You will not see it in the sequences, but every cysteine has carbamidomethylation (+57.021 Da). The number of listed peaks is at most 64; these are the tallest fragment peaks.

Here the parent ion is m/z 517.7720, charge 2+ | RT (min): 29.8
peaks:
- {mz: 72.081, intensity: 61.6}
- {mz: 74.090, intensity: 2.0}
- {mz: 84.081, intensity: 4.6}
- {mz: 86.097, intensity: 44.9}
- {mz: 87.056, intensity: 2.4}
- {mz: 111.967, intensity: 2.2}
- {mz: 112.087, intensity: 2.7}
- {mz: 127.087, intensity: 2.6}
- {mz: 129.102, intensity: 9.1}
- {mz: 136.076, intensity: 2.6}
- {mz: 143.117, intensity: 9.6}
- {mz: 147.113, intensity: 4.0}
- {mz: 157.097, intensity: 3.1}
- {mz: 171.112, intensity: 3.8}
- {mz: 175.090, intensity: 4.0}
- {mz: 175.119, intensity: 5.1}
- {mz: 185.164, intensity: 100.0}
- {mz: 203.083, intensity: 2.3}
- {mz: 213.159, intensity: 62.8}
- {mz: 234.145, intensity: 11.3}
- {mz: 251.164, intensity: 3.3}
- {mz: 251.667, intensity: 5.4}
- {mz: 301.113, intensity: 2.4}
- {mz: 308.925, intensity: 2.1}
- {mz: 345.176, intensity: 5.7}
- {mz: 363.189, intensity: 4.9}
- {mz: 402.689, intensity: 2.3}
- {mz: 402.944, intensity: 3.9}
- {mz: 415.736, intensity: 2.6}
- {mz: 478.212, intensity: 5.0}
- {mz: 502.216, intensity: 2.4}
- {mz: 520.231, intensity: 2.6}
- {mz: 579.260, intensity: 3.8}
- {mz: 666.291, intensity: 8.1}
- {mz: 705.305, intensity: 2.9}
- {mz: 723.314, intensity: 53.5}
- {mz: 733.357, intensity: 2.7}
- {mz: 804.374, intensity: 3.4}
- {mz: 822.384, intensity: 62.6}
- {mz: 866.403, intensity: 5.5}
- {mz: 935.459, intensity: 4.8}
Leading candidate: VLVGSTDESK (prob. 99%)
Molecular formula: C43H75N11O18 | Bonds covered: 9 of 9 | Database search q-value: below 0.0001 | Protein: Transport permease protein (BATR1942_00945, A0ABM5LTH9) | Protein's organism: Bacillus atrophaeus | Precursor neutral mass: 1033.529 Da
Peak identities:
72.081: immonium V
84.081: immonium K-NH3
86.097: immonium L/I
129.102: y1-H2O
147.113: y1
157.097: int VG
185.164: a2
213.159: b2
234.145: y2
345.176: y3-H2O
363.189: y3
402.689: y8-H2O^2
478.212: y4
579.260: y5
666.291: y6
705.305: y7-H2O
723.314: y7
804.374: y8-H2O
822.384: y8
935.459: y9

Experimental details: Sampled organism(s): Bacillus atrophaeus ATCC 9372. Recorded for this sample: strain: ATCC 9372; material: spores; extract: SDS-PAGE single band, trypsin digest. The peptides come from proteins digested with trypsin. The measurements were made on Q Exactive HF.